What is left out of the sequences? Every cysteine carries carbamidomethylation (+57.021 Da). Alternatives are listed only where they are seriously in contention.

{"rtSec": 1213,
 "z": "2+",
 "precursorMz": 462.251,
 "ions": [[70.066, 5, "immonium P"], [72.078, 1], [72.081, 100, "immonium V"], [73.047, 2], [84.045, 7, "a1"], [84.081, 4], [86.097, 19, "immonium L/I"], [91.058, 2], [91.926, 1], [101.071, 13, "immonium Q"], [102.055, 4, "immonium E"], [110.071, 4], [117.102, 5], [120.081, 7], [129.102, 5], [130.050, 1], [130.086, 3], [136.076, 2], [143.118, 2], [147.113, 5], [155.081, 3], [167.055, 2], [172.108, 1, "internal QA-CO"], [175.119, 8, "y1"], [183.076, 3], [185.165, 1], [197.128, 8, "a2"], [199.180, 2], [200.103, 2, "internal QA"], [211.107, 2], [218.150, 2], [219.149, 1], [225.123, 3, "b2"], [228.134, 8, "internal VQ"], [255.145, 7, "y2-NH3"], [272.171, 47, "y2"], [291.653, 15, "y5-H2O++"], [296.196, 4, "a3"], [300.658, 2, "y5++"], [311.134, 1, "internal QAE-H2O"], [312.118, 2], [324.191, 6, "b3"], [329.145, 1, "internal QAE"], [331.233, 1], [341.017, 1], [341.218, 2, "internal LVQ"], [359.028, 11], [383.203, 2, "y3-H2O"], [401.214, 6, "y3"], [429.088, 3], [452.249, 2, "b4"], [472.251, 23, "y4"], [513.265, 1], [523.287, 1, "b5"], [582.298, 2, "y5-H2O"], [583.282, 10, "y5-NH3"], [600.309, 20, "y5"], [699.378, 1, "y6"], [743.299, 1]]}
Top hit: [Gln->pyro-Glu]-QLVQAEPR
Assignment confidence: confident
PTMs: cyclisation to pyroglutamate on the N-terminus; Theoretical neutral mass: 922.4872 Da; Explained intensity: 81%; Bond coverage: 6 of 7; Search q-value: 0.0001; Protein match: Phosphate acetyltransferase (pta, L7VJK4); Taxon: Thermoclostridium stercorarium

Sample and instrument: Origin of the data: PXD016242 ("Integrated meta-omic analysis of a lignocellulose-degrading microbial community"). enzyme=trypsin. The measurements used Q Exactive as the mass spectrometer and HCD for fragmentation.